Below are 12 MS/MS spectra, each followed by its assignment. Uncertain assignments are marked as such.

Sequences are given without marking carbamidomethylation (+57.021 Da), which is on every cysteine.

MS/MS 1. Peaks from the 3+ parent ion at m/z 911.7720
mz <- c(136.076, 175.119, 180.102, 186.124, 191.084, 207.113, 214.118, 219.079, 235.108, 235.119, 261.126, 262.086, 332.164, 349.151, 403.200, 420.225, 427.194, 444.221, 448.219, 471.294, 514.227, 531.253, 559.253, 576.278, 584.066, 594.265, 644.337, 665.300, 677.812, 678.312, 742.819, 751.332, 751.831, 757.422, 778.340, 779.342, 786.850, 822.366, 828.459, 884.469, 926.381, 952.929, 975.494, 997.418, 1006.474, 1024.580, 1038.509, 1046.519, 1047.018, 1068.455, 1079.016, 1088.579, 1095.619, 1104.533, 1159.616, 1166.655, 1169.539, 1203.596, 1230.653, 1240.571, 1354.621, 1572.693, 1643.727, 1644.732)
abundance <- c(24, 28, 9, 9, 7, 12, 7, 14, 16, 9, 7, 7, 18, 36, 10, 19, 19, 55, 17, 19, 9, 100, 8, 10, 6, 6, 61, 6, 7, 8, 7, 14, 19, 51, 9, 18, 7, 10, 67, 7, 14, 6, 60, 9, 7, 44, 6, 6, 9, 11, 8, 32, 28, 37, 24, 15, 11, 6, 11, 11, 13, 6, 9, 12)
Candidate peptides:
1. YANVQPHSGSQANM[+15.9949]AAIM[+15.9949]ALISPGDR with an M+2 precursor (0.99)
Modifications: oxidation on M14 and oxidation on M18; Calculated mass: 2730.2854 Da
Identified fragments: 136.076 = immonium Y, 175.119 = y1, 186.124 = int. NV-CO, 191.084 = int. M[+15.9949]A-CO, 207.113 = a2, 214.118 = int. NV, 219.079 = int. M[+15.9949]A, 235.108 = b2, 235.119 = int. PH, 261.126 = int. IM[+15.9949], 262.086 = int. NM[+15.9949], 332.164 = int. AIM[+15.9949], 349.151 = b3, 403.200 = int. M[+15.9949]AAI, 420.225 = a4, 427.194 = y4-NH3, 444.221 = y4, 448.219 = b4, 514.227 = y5-NH3, 531.253 = y5, 559.253 = b5-NH3, 576.278 = b5, 594.265 = int. PHSGSQ, 644.337 = y6, 677.812 = b13++, 678.312 = b13++ 13C, 742.819 = b14-NH3++, 751.332 = b14++, 751.831 = b14++ 13C, 757.422 = y7, 778.340 = b15-NH3++, 786.850 = b15++, 822.366 = b16++, 828.459 = y8, 975.494 = y9, 1024.580 = y10-CH4SO, 1088.579 = y10, 1095.619 = y11-CH4SO, 1159.616 = y11, 1166.655 = y12-CH4SO, 1169.539 = b11, 1230.653 = y12, 1240.571 = b12, 1354.621 = b13, 1572.693 = b15, 1643.727 = b16, 1644.732 = b16 13C

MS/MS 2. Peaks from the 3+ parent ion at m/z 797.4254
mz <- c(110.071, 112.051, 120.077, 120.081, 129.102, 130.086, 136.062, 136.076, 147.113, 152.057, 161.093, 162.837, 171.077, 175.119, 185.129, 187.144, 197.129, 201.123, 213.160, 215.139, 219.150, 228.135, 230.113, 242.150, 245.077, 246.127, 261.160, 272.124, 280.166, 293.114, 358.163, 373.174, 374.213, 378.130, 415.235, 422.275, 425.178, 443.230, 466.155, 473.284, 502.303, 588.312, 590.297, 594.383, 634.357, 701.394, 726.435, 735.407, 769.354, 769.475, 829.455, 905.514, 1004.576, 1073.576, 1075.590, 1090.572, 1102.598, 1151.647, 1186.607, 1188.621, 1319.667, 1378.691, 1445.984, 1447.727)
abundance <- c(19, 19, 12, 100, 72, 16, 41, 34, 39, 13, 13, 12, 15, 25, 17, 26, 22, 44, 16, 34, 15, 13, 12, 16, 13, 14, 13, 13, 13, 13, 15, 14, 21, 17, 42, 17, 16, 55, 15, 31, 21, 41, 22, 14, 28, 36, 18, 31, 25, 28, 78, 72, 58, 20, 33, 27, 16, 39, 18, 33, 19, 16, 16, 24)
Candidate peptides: no confident match

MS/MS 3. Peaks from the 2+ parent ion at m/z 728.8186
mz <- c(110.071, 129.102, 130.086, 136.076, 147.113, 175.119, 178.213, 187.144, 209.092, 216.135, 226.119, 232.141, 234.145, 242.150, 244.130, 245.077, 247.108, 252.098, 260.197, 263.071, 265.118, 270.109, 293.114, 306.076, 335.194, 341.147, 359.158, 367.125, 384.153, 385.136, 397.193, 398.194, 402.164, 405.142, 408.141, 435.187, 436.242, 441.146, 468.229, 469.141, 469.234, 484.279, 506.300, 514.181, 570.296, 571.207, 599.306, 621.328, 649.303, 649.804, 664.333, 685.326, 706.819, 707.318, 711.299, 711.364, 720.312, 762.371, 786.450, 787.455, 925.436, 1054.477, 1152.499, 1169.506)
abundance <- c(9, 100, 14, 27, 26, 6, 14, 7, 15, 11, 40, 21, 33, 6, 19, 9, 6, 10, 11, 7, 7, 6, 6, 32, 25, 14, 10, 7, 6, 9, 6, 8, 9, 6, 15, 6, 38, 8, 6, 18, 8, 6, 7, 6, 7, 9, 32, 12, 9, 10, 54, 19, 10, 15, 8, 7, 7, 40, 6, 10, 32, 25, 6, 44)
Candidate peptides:
1. [+42.0106]-DKDEYYYTTSK with an M+2 precursor (0.90)
Modifications: acetylation on the N-terminus; Calculated mass: 1453.6249 Da
Identified fragments: 129.102 = y1-H2O, 130.086 = y1-NH3, 136.076 = immonium Y, 147.113 = y1, 216.135 = y2-H2O, 234.145 = y2, 335.194 = y3, 408.141 = int. DEY, 436.242 = y4, 571.207 = int. DEYY, 599.306 = y5, 649.303 = y10++, 649.804 = y10++ 13C, 762.371 = y6, 925.436 = y7, 1054.477 = y8, 1169.506 = y9

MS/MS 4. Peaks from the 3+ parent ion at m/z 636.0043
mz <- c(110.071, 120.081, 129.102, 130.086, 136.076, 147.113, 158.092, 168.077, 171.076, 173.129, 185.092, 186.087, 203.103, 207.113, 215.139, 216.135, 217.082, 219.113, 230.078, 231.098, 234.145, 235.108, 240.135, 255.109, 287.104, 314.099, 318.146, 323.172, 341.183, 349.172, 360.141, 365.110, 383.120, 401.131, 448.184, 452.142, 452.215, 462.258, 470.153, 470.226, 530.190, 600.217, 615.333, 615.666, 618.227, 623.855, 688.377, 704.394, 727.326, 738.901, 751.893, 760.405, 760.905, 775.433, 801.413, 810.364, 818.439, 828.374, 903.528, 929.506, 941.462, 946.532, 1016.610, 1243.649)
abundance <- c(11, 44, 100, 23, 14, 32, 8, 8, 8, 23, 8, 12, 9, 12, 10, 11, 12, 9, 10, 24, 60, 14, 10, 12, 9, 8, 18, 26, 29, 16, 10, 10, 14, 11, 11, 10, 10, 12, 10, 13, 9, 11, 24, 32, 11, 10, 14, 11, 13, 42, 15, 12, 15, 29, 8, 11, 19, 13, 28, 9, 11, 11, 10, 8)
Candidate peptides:
1. [+42.0106]-QGSITEETLKANKLDSK with an M+2 precursor (0.98)
Modifications: acetylation on the N-terminus; Calculated mass: 1902.9898 Da
Identified fragments: 129.102 = y1-H2O, 130.086 = y1-NH3, 147.113 = y1, 171.076 = b1, 216.135 = y2-H2O, 234.145 = y2, 349.172 = y3, 360.141 = int. TEE, 462.258 = y4, 623.855 = y11++, 688.377 = y12++, 704.394 = y6, 738.901 = y13++, 775.433 = y7, 903.528 = y8, 1016.610 = y9

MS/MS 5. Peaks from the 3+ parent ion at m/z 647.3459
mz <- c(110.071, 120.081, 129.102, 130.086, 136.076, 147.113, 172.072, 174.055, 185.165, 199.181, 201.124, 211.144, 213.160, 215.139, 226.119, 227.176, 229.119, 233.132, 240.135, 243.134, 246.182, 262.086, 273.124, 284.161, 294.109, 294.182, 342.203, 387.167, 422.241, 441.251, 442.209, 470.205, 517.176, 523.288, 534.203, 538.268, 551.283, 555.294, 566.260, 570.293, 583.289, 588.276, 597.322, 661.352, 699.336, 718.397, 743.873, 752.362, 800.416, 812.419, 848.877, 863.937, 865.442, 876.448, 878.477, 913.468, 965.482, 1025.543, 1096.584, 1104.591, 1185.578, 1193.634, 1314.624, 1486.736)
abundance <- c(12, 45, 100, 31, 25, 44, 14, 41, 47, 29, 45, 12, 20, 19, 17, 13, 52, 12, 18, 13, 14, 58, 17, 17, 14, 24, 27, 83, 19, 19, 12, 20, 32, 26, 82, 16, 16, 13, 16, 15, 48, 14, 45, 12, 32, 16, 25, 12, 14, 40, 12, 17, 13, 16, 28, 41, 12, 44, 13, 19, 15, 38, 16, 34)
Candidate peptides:
1. [+42.0106]-VLNKKEGSQTLEEFFK with an M+1 precursor (0.98)
Modifications: acetylation on the N-terminus; Calculated mass: 1938.0098 Da
Identified fragments: 120.081 = immonium F, 129.102 = y1-H2O, 130.086 = y1-NH3, 147.113 = y1, 227.176 = a2, 273.124 = int. GSQ, 294.182 = y2, 441.251 = y3, 570.293 = y4, 699.336 = y5, 812.419 = y6, 913.468 = y7, 1185.578 = y10, 1314.624 = y11

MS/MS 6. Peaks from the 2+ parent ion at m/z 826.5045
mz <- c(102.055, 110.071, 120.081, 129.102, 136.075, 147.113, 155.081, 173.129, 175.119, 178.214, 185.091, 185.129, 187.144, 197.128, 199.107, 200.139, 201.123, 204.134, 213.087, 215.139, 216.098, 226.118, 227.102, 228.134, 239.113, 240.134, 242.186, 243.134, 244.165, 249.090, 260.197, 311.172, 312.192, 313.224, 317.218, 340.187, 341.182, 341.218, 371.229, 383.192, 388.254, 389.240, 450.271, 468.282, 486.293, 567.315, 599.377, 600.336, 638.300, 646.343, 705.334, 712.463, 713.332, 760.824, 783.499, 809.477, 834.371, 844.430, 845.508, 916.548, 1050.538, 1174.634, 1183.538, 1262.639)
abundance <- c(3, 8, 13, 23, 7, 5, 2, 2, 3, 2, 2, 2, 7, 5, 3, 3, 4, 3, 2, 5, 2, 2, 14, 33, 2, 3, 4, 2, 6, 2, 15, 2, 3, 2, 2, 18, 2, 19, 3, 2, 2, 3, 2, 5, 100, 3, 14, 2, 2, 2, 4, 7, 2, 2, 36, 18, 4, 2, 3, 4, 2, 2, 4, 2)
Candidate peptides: unassigned

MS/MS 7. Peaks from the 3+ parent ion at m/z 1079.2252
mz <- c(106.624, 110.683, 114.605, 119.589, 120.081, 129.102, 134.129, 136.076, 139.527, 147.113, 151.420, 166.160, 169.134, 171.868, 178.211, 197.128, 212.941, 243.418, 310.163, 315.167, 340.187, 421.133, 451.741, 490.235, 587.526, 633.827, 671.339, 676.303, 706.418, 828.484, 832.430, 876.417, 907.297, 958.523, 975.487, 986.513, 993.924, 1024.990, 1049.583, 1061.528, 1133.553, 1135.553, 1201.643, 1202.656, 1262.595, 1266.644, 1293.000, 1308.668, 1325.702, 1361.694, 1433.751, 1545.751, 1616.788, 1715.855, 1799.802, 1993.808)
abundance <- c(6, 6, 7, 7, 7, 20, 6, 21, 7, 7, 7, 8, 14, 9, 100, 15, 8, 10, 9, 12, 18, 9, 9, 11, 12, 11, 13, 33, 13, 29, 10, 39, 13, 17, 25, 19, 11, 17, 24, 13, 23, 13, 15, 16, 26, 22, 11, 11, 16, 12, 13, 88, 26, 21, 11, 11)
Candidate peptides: no reliable match

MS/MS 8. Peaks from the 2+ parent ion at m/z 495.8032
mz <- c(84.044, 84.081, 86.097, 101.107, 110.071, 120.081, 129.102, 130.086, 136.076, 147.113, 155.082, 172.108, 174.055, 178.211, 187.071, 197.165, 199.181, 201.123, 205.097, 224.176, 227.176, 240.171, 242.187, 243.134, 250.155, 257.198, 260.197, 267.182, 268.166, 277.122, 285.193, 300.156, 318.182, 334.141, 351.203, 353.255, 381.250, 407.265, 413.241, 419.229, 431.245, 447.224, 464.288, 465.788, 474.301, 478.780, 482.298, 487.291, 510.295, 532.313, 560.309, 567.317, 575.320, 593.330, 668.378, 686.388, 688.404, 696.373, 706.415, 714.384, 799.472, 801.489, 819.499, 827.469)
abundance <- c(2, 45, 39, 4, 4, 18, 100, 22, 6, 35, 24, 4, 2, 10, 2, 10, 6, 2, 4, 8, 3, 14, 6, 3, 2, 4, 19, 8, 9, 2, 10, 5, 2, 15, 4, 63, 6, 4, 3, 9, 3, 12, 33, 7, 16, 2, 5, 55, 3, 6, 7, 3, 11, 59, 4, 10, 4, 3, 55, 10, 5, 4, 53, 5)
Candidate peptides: unknown

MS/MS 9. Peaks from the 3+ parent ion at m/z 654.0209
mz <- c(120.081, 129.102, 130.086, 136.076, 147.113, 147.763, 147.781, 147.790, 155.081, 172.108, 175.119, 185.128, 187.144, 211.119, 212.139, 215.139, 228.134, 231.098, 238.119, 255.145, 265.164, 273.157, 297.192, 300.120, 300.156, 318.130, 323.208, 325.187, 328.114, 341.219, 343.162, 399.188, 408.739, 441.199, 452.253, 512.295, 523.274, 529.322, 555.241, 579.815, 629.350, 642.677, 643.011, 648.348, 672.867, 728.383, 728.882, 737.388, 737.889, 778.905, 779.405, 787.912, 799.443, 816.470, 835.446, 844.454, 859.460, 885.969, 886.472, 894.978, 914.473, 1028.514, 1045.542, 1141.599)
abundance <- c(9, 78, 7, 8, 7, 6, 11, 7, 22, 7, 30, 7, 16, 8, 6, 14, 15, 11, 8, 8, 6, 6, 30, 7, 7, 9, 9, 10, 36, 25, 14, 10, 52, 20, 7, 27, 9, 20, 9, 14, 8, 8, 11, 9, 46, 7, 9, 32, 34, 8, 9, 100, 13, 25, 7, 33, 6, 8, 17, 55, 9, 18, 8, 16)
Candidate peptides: no reliable match

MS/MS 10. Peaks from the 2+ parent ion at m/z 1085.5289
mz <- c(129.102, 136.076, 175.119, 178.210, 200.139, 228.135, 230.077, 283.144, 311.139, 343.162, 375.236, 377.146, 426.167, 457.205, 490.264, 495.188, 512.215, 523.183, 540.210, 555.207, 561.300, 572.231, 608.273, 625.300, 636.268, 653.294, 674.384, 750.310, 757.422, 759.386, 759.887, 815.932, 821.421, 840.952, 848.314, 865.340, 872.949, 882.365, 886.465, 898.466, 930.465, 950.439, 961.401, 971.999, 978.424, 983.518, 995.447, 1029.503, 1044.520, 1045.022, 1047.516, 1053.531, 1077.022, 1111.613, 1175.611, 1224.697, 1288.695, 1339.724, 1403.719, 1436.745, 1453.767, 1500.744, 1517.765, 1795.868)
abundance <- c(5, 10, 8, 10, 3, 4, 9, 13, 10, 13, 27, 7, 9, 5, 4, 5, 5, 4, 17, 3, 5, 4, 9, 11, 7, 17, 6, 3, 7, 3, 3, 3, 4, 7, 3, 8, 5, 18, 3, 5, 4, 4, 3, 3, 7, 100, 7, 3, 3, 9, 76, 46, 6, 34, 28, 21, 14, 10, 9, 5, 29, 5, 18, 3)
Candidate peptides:
1. YFDNINDIKPEM[+15.9949]LADSIR (0.99)
Modifications: oxidation on M12; Calculated mass: 2169.0412 Da
Identified fragments: 136.076 = immonium Y, 175.119 = y1, 200.139 = int. NI-CO, 228.135 = int. NI, 230.077 = int. DN, 283.144 = a2, 311.139 = b2, 343.162 = int. DNI, 375.236 = y3, 377.146 = int. FDN, 426.167 = b3, 457.205 = int. DNIN, 490.264 = y4, 512.215 = a4, 523.183 = b4-NH3, 540.210 = b4, 561.300 = y5, 625.300 = a5, 636.268 = b5-NH3, 653.294 = b5, 674.384 = y6, 750.310 = b6-NH3, 757.422 = y7-CH4SO, 759.386 = y13++, 759.887 = y13++ 13C, 815.932 = y14++, 821.421 = y7, 840.952 = y15-CH4SO++, 865.340 = b7-NH3, 872.949 = y15++, 882.365 = b7, 886.465 = y8-CH4SO, 898.466 = y16-CH4SO++, 930.465 = y16++, 978.424 = b8-NH3, 983.518 = y9-CH4SO, 995.447 = b8, 1029.503 = y9-H2O, 1047.516 = y9, 1053.531 = parent-CH4SO++, 1077.022 = parent-NH3++, 1111.613 = y10-CH4SO, 1175.611 = y10, 1224.697 = y11-CH4SO, 1288.695 = y11, 1339.724 = y12-CH4SO, 1403.719 = y12, 1453.767 = y13-CH4SO, 1500.744 = y13-NH3, 1517.765 = y13

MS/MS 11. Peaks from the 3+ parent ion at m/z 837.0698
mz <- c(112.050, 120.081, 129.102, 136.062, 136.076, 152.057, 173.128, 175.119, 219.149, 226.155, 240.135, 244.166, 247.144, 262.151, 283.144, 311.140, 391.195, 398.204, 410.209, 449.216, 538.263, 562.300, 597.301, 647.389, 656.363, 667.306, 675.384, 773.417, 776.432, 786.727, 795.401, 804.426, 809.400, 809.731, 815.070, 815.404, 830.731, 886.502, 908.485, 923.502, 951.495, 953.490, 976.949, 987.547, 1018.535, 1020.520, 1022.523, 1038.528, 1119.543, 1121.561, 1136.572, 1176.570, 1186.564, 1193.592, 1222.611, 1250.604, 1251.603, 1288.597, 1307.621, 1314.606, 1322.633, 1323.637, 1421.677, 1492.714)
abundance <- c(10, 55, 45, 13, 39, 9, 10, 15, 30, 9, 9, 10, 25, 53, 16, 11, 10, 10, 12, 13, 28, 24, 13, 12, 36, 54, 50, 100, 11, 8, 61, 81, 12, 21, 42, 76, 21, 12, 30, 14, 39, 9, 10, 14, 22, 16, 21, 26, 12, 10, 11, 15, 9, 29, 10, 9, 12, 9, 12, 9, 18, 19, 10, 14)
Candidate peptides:
1. RYEIIEFSM[+15.9949]EGNNLKEFESR with an M+2 precursor (0.99)
Modifications: oxidation on M9; Calculated mass: 2506.1798 Da
Identified fragments: 120.081 = immonium F, 136.076 = immonium Y, 175.119 = y1, 262.151 = y2, 391.195 = y3, 398.204 = y6++, 449.216 = b3, 538.263 = y4, 562.300 = b4, 597.301 = y10++, 647.389 = a5, 667.306 = y5, 675.384 = b5, 776.432 = a6, 795.401 = y6, 804.426 = b6, 815.070 = parent-CH4SO+++, 815.404 = parent-CH4SO+++ 13C, 830.731 = parent-NH3+++, 908.485 = y7, 923.502 = a7, 951.495 = b7, 1020.520 = b8-H2O, 1022.523 = y8, 1038.528 = b8, 1119.543 = y9-NH3, 1121.561 = b9-CH4SO, 1136.572 = y9, 1176.570 = y10-NH3, 1193.592 = y10, 1250.604 = b10-CH4SO, 1251.603 = b10-CH4SO 13C, 1307.621 = b11-CH4SO, 1314.606 = b10, 1322.633 = y11, 1323.637 = y11 13C, 1421.677 = b12-CH4SO, 1492.714 = y13-CH4SO

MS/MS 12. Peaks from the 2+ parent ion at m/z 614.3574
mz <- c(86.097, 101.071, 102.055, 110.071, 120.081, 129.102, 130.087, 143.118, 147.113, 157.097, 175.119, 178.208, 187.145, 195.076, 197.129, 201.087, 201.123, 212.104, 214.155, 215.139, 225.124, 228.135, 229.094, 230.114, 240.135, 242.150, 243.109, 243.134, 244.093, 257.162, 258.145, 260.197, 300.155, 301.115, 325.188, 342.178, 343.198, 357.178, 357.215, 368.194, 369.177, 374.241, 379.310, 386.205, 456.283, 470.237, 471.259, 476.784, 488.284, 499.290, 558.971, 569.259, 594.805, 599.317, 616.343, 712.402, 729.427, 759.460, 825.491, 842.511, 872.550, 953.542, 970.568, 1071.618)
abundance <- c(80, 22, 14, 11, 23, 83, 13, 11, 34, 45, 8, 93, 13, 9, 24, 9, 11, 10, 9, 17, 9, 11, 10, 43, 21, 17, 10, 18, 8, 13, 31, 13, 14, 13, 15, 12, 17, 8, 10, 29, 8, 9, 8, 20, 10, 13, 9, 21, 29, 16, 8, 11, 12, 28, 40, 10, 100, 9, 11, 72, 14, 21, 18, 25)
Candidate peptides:
1. [+42.0106]-LTQLLQNNLK with an M+1 precursor (0.98)
Modifications: acetylation on the N-terminus; Calculated mass: 1225.7030 Da
Identified fragments: 86.097 = immonium L/I, 101.071 = immonium Q, 129.102 = y1-H2O, 130.087 = y1-NH3, 147.113 = y1, 212.104 = int. TQ-H2O, 214.155 = int. QL-CO, 228.135 = int. NL, 229.094 = int. NN, 230.114 = int. TQ, 242.150 = int. QL, 243.109 = int. QN, 260.197 = y2, 325.188 = int. TQL-H2O, 342.178 = int. NNL, 343.198 = int. TQL, 357.215 = a3, 374.241 = y3, 456.283 = int. TQLL, 470.237 = int. LQNN, 471.259 = y4-NH3, 488.284 = y4, 599.317 = y5-NH3, 616.343 = y5, 712.402 = y6-NH3, 729.427 = y6, 825.491 = y7-NH3, 842.511 = y7, 953.542 = y8-NH3, 970.568 = y8, 1071.618 = y9

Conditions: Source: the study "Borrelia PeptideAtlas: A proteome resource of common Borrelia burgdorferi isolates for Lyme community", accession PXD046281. Taxonomy: Borreliella burgdorferi.